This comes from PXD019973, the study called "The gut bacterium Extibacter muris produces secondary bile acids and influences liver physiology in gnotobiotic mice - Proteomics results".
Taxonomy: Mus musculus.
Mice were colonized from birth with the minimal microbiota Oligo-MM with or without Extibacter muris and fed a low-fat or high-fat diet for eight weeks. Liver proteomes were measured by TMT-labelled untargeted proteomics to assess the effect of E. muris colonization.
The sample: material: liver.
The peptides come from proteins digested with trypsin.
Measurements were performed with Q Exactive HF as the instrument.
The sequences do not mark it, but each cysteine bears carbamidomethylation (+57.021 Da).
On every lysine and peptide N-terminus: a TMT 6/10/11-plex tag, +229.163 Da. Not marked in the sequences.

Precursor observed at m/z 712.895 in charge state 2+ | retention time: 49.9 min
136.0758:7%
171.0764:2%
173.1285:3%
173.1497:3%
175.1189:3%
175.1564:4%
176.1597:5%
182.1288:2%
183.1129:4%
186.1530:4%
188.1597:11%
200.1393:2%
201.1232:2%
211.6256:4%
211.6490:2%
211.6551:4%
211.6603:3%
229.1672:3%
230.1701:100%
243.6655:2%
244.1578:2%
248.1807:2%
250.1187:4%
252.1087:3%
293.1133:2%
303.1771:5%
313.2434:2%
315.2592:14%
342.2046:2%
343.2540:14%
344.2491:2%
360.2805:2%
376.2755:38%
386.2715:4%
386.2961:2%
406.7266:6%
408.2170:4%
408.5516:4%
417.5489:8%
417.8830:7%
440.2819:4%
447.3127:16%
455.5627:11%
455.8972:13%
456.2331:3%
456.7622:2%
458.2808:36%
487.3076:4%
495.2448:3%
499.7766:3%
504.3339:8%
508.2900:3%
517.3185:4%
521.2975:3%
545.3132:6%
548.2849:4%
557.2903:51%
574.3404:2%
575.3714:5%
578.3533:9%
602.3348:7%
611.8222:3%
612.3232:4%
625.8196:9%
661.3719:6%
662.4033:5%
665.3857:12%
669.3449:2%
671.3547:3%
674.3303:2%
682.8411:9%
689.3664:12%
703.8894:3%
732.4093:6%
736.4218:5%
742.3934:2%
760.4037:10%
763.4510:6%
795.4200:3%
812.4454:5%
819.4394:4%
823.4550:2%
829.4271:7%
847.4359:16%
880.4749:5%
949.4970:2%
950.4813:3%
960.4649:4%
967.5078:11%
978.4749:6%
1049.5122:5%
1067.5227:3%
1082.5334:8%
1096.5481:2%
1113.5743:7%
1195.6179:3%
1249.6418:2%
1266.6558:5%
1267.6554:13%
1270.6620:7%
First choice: LDSGSASMAK
P(correct): 0.99
Share of listed intensity explained: 53%; From protein: Long-chain specific acyl-CoA dehydrogenase, mitochondrial (Acadl, P51174); Species: Mus musculus; Neutral mass: 1423.775 Da; Residues the ladder does not order: none
Peak identities: intact tag at 230.1701, a1 at 315.2592, b1 at 343.2540, y1 at 376.2755, y2 at 447.3127, b2 at 458.2808, a3 at 517.3185, b3 at 545.3132, a4 at 574.3404, y3 at 578.3533, b4 at 602.3348, a5 at 661.3719, y4 at 665.3857, b5-18 at 671.3547, b5 at 689.3664, p-18^2 at 703.8894, a6 at 732.4093, y5 at 736.4218, b6-18 at 742.3934, b6 at 760.4037, a7 at 819.4394, y6 at 823.4550, b7-18 at 829.4271, b7 at 847.4359, y7 at 880.4749, y8-18 at 949.4970, y8-17 at 950.4813, b8-18 at 960.4649, y8 at 967.5078, b8 at 978.4749, b9 at 1049.5122, y9 at 1082.5334
Further peaks fit a co-eluting peptide: RAPEEVSDHNYESIQVTSAQK, 4+, precursor 712.37. Ions: y2 at 504.3339, y3 at 575.3714, y4 at 662.4033, y5 at 763.4510, b5 at 812.4454, b8 at 1113.5743